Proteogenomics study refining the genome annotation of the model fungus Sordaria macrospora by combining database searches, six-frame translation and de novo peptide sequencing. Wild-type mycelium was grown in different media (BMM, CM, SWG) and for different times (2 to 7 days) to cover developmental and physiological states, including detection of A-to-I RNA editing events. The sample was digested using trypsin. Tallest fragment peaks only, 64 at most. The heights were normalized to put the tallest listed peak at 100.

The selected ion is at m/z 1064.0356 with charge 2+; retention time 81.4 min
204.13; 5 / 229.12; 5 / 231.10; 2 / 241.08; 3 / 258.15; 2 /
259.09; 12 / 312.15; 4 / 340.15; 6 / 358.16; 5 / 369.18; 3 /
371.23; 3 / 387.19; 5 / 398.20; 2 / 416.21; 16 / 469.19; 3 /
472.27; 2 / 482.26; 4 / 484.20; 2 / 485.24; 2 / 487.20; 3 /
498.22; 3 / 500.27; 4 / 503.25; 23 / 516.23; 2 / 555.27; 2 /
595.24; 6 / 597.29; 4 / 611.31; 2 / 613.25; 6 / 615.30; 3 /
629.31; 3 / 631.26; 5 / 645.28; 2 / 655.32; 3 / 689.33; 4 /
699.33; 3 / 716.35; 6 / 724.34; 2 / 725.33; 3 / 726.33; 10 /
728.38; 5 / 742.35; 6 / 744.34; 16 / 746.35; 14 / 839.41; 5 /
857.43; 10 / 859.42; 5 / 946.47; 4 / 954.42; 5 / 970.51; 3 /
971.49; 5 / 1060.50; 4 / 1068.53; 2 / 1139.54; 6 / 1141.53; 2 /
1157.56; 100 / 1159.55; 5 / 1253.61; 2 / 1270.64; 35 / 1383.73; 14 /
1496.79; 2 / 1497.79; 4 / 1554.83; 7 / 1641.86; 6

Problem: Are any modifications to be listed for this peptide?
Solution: No.

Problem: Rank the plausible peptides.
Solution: EEVESGLIIPNSLGWSPDGK
P(correct): 0.99

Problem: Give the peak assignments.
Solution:
* 204.13 = y2
* 416.21 = y4
* 503.25 = y5
* 689.33 = y6
* 746.35 = y7
* 859.42 = y8
* 946.47 = y9
* 1060.50 = y10
* 1157.56 = y11
* 1270.64 = y12
* 1383.73 = y13
* 259.09 = b2
* 358.16 = b3
* 487.20 = b4
* 631.26 = b6
* 744.34 = b7
* 857.43 = b8
* 970.51 = b9
* 398.20 = y4-H2O
* 485.24 = y5-H2O
* 1139.54 = y11-H2O
* 1253.61 = y12-NH3
* 241.08 = b2-H2O
* 340.15 = b3-H2O
* 469.19 = b4-H2O
* 613.25 = b6-H2O
* 726.33 = b7-H2O
* 839.41 = b8-H2O
* 231.10 = a2
* 716.35 = a7
* 229.12 = int EV
* 258.15 = int SGL
* 371.23 = int SGLI
* 387.19 = int ESGL
* 655.32 = int PNSLGW

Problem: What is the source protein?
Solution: SMP-30/Gluconolactonase/LRE-like region domain-containing protein (SMACR_06488, A0A8S8ZM65), residues 155 to 174.

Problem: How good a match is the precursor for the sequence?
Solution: Since the calculated m/z is 1064.0339, the error works out to +1.6 ppm.